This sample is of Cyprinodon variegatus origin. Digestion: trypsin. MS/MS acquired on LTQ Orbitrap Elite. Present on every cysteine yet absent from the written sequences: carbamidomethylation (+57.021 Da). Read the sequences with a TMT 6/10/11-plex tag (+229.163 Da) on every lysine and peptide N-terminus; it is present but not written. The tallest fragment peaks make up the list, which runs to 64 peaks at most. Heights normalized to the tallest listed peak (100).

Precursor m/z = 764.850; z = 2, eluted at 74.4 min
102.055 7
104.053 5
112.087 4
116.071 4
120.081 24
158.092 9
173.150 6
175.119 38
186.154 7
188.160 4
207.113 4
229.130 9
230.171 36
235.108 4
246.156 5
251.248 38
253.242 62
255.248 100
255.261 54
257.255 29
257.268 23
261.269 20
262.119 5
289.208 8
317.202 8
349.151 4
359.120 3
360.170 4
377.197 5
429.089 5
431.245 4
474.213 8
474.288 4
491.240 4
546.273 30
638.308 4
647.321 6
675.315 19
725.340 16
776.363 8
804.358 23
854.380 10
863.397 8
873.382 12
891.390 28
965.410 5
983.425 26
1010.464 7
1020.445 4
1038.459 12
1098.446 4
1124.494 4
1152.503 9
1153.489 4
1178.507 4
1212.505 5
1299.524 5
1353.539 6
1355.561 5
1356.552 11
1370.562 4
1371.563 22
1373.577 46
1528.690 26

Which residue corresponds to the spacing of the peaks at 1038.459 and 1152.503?
The gap is 114.044, which matches asparagine (N), residue mass 114.043.

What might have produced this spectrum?
SNDEESFNMAR (secure)

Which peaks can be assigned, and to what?
102.055 is E immonium, 104.053 is M immonium, 112.087 is R-17 immonium, 120.081 is F immonium, 158.092 is y1-17, 175.119 is y1, 229.130 is y2-17, 230.171 is intact tag, 246.156 is y2, 289.208 is a1, 317.202 is b1, 349.151 is internal SFN, 359.120 is internal NDE, 360.170 is y3-17, 377.197 is y3, 431.245 is b2, 474.213 is y4-17, 491.240 is y4, 546.273 is b3, 638.308 is y5, 647.321 is a4, 675.315 is b4, 725.340 is y6, 776.363 is a5, 804.358 is b5, 854.380 is y7, 863.397 is a6, 873.382 is b6-18, 891.390 is b6, 965.410 is y8-18, 983.425 is y8, 1010.464 is a7, 1020.445 is b7-18, 1038.459 is b7, 1098.446 is y9, 1152.503 is b8, 1212.505 is y10, 1528.690 is p

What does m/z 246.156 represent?
m/z 246.156 is y2: the last 2 residues (AR), charge 1+.

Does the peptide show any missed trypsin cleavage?
None present.